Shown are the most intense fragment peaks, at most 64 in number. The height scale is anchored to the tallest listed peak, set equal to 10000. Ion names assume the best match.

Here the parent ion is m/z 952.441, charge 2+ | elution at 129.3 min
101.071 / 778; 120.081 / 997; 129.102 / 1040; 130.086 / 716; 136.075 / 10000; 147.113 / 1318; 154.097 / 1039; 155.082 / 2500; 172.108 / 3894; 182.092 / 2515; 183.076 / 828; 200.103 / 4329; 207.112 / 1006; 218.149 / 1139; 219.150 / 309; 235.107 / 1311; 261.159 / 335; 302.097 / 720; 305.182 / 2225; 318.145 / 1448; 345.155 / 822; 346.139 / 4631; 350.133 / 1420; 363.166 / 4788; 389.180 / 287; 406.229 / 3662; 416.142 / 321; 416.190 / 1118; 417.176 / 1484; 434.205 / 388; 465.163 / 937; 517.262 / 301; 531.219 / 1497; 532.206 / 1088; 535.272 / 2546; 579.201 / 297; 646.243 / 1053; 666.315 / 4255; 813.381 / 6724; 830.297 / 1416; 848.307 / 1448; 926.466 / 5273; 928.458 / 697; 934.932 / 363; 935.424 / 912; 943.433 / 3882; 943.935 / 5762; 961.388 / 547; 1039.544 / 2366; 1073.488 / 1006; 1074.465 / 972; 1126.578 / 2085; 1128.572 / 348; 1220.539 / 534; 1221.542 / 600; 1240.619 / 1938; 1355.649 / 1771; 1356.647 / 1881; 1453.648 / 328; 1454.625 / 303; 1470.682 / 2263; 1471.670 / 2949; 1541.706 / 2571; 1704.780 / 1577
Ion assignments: 147.113 is y1 | 218.149 is y2 | 305.182 is y3 | 406.229 is y4 | 535.272 is y5 | 666.315 is y6 | 813.381 is y7 | 926.466 is y8 | 1039.544 is y9 | 1126.578 is y10 | 1240.619 is y11 | 1355.649 is y12 | 1470.682 is y13 | 1541.706 is y14 | 1704.780 is y15 | 200.103 is b2 | 363.166 is b3 | 434.205 is b4 | 129.102 is y1-H2O | 130.086 is y1-NH3 | 517.262 is y5-H2O | 1453.648 is y13-NH3 | 182.092 is b2-H2O | 183.076 is b2-NH3 | 345.155 is b3-H2O | 346.139 is b3-NH3 | 416.190 is b4-H2O | 417.176 is b4-NH3 | 531.219 is b5-H2O | 532.206 is b5-NH3 | 646.243 is b6-H2O | 848.307 is b8-NH3 | 961.388 is b9-NH3 | 1073.488 is b10-H2O | 1074.465 is b10-NH3 | 1221.542 is b11-NH3 | 101.071 is a1 | 172.108 is a2 | 943.433 is p-H2O 2+ | 943.935 is p-NH3 2+ | 207.112 is internal-AY-CO | 235.107 is internal-AY | 261.159 is internal-LF | 302.097 is internal-ADD | 350.133 is internal-YAD | 416.142 is internal-ADDN | 465.163 is internal-YADD | 120.081 is imm F | 136.075 is imm Y | 1356.647 is y12 13C
Sequence: QAYADDNSLLFMETSAK 99%
Modifications: none
Bond coverage: 15 of 16
Order taken from the database: Q1-A2

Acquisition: The sample was taken from Homo sapiens. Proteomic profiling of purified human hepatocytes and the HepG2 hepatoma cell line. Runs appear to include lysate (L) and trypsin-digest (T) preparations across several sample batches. Conditions of this sample: method: Q Exactive, LC-MS/MS. Peptide fragmentation: HCD.